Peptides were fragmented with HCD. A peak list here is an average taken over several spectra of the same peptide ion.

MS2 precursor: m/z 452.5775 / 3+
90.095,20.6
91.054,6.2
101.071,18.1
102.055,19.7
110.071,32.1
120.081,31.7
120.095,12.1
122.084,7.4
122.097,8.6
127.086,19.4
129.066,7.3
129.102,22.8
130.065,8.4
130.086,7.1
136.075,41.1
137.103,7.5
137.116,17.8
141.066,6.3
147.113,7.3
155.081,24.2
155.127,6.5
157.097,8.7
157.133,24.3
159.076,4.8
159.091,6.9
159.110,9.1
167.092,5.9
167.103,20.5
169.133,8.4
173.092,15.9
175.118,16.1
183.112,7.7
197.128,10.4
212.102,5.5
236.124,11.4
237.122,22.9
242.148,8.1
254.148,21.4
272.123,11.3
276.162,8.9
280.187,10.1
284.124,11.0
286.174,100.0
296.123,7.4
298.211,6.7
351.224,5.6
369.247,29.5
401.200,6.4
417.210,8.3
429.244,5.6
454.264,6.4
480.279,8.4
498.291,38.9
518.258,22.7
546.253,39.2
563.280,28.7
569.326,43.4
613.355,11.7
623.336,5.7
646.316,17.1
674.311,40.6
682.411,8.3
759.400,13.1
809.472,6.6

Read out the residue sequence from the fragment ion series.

Since the precursor at m/z 452.5775 has charge 3+, its neutral mass is 1354.711 Da.

Take water plus a proton (19.018) as the start and read the y series from the C-terminus:
y 298.211: +279.193 = a gap (residues unknown)
y 369.247: +71.036 = A
y 498.291: +129.044 = E
y 569.326: +71.035 = A
y 682.411: +113.085 = L/I
Step from the last y ion to MH+: 673.31 = a gap (residues unknown)

The b series goes from the N-terminus, and its starting value is a proton (1.007):
b2 254.148: +253.141 = a gap that could be P + R
b3 417.210: +163.062 = Y
b4 546.253: +129.043 = E
b5 674.311: +128.058 = Q

These steps get as far as <gap 253.141>YEQLAEA<gap 279.193>, leaving the gaps open. Each L may be isoleucine.

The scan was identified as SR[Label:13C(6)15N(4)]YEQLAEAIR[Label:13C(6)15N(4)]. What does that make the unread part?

253.141 = SR[Label:13C(6)15N(4)] (calculated 253.141)
279.193 = IR[Label:13C(6)15N(4)] (calculated 279.193)
Calculated mass 1354.711 Da; observed 1354.711 Da.

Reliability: 99%
Ions assigned: [(101.07, "immonium Q"), (102.06, "immonium E"), (136.08, "immonium Y"), (237.12, "b2-NH3"), (254.15, "b2"), (272.12, "int AEA"), (276.16, "y5-H2O++"), (298.21, "y2"), (369.25, "y3"), (417.21, "b3"), (480.28, "y4-H2O"), (498.29, "y4"), (518.26, "a4"), (546.25, "b4"), (569.33, "y5"), (646.32, "a5"), (674.31, "b5"), (682.41, "y6")]